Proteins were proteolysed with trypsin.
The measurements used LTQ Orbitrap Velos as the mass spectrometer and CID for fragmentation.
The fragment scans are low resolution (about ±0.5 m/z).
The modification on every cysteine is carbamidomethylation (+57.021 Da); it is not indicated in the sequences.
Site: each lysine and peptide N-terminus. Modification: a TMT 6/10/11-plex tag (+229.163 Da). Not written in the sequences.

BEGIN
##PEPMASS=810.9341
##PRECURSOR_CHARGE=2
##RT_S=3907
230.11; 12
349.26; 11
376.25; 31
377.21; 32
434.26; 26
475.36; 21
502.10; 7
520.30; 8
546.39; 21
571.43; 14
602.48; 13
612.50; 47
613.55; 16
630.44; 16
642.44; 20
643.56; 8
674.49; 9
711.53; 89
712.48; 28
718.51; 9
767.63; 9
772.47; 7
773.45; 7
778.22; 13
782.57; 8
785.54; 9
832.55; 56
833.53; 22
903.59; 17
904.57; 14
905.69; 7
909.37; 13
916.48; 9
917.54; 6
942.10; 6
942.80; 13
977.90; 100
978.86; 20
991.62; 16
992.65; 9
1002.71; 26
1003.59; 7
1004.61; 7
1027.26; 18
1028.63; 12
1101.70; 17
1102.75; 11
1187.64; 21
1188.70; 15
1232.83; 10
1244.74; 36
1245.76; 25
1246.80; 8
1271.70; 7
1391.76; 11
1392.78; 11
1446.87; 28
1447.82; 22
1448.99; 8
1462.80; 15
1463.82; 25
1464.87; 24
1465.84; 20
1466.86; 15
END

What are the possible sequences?
FGPVSDAVVMVDR
Assignment confidence: 0.99
Alternative assignments: -

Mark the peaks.
  520.30 y4
  718.51 y6
  904.57 y8
  991.62 y9
  1187.64 y11
  1244.74 y12
  377.21 b1
  434.26 b2
  630.44 b4
  832.55 b6
  903.59 b7
  1002.71 b8
  1101.70 b9
  1232.83 b10
  1446.87 b12
  772.47 y7-NH3
  612.50 b4-H2O
  349.26 a1
  602.48 a4
  613.55 b4-H2O isotope
  833.53 b6 isotope
  905.69 y8 isotope
  992.65 y9 isotope
  1003.59 b8 isotope
  1102.75 b9 isotope
  1188.70 y11 isotope
  1245.76 y12 isotope
  1447.82 b12 isotope

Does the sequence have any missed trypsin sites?
Count: 0.

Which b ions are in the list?
b1, b2, b4, b6, b7, b8, b9, b10 and b12.

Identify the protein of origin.
RRM domain-containing protein (PCAL00307_LOCUS3014, A0A7S3ZM10), residues 237 to 249.